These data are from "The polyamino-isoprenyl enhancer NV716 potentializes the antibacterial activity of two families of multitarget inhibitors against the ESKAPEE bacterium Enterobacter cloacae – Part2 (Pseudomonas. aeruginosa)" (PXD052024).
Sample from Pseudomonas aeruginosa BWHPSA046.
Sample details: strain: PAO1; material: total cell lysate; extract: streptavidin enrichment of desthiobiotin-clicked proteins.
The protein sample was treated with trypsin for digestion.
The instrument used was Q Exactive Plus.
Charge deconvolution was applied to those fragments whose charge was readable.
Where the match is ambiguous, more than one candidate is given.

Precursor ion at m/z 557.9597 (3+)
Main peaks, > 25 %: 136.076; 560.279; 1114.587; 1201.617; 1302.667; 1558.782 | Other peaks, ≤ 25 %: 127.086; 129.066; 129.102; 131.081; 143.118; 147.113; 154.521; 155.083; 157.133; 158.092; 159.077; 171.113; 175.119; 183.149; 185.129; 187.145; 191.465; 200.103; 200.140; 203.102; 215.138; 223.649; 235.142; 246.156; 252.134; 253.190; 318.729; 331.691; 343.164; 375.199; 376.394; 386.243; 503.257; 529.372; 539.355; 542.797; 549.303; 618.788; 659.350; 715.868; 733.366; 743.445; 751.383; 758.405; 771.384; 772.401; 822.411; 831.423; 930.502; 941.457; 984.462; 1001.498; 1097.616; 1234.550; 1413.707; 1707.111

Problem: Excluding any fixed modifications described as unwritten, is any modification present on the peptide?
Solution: No reportable modification.

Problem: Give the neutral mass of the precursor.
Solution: Using (m/z − 1.00728) × 3, the mass is 1670.857 Da.

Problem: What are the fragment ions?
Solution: y1 +R = 175.119; y8 = 1001.498; y9 +I = 1114.587; y10 +S = 1201.617; y11 +T = 1302.667; y12^2+ +Q = 715.868; y13^2+ +A = 751.383; y14 +G = 1558.782; b2 +LG = 171.113; y1-NH3 = 158.092; y12-NH3 = 1413.707; y14-NH3^2+ = 771.384; a2 = 143.118; internal GA = 129.066; internal AQ = 200.103

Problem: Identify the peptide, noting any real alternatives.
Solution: LGAQTSIPSREEVER
Match probability: 99%